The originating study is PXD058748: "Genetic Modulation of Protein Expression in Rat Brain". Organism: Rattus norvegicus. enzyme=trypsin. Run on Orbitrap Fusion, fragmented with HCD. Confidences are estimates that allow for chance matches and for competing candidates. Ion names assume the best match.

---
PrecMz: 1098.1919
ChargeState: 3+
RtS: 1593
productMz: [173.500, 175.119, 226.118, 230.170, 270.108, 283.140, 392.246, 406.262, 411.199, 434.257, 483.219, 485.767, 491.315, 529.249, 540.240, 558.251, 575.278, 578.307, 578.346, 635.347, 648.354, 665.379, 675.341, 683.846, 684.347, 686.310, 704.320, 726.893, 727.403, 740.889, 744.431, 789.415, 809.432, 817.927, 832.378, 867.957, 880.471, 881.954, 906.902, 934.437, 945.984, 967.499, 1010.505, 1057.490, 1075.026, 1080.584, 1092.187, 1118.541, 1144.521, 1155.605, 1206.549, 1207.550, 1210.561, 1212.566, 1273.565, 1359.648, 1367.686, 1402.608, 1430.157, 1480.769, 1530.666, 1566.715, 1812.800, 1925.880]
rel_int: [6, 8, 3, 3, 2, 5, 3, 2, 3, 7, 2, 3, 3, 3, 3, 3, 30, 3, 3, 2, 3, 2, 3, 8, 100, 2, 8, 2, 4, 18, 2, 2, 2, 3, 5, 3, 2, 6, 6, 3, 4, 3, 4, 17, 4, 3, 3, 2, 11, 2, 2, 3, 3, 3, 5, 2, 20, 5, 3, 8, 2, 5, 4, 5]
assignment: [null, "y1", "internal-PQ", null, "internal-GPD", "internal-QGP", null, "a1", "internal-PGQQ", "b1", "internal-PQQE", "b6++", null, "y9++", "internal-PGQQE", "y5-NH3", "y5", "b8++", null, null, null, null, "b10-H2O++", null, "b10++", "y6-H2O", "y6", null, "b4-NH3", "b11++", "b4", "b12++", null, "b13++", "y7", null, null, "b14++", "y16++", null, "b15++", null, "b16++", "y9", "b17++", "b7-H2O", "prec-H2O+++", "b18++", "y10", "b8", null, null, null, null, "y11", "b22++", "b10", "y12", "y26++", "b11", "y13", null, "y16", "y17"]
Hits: {"[+304.2071]-EGPRPEQGPDIPGQQEESPQQEPSSER": "99%"}
PTMs: a TMTpro tag on the N-terminus; Theoretical neutral mass: 3291.5564 Da; Precursor mass error: -0.8 ppm; Explained intensity: 84%; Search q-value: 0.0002; Observed mass: 3291.554 Da; Residues whose order the peaks leave open: G2-R4, P5-E6, Q7-G8, P9-D10, P19-Q20, P23-E26